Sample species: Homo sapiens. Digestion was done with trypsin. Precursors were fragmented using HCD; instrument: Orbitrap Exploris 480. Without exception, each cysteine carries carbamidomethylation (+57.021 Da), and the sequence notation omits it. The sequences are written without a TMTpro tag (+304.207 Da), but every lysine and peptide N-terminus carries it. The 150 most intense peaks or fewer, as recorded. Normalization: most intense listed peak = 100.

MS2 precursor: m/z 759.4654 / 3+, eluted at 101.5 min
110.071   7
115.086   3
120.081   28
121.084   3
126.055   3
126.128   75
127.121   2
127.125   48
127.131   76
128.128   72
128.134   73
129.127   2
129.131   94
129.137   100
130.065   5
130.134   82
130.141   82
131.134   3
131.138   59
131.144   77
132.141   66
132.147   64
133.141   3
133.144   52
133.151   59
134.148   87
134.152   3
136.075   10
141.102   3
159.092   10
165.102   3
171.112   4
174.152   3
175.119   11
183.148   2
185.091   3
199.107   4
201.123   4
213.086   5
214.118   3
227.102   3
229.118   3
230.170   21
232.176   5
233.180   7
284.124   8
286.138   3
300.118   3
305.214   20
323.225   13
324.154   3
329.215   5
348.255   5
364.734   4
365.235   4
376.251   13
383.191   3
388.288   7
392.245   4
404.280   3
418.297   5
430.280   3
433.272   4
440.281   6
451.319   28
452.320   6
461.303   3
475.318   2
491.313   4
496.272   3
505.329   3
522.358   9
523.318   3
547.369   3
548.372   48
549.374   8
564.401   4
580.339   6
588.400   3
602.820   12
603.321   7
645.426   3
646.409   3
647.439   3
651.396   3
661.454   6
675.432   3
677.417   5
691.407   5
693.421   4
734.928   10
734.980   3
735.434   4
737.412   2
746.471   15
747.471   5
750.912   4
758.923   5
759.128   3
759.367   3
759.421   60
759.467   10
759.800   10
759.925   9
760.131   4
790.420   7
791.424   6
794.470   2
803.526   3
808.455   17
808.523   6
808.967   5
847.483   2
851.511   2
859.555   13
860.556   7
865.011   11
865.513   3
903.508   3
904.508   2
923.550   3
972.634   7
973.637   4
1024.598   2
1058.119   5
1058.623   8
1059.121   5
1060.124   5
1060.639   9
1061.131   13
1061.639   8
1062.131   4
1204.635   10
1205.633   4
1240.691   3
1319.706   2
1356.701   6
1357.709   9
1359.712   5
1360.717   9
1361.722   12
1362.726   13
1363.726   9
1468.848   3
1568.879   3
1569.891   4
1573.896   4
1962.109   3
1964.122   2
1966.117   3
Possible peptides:
1. AGFLDLKDFLPK, probability 99%
Mods: only the fixed ones
Elemental formula: C90[13C]21H177N17[15N]6O26
Theoretical neutral mass: 2275.3762 Da
Precursor mass error: -0.8 ppm
Cleavages seen: 10 of 11
Species: Homo sapiens
Annotated peaks: 120.081 = imm F | 121.084 = imm F+i | 126.128 = reporter | 127.121 = reporter | 127.125 = reporter | 127.131 = reporter | 128.128 = reporter | 128.134 = reporter | 129.127 = reporter | 129.131 = reporter | 129.137 = reporter | 130.134 = reporter | 130.141 = reporter | 131.134 = reporter | 131.138 = reporter | 131.144 = reporter | 132.141 = reporter | 132.147 = reporter | 133.141 = reporter | 133.144 = reporter | 133.151 = reporter | 134.148 = reporter | 134.152 = reporter | 305.214 = intact tag | 348.255 = a1 | 376.251 = b1 | 433.272 = b2 | 451.319 = y1 | 452.320 = y1+i | 548.372 = y2 | 549.374 = y2+i | 580.339 = b3 | 661.454 = y3 | 677.417 = b7^2 | 693.421 = b4 | 734.928 = b8^2 | 734.980 = y7^2 | 735.434 = b8^2+i | 759.467 = p^3 | 759.800 = p^3+i | 760.131 = p^3+2i | 808.455 = b5 | 808.523 = y4 | 865.011 = b10^2 | 865.513 = b10^2+i | 923.550 = y5 | 1468.848 = b8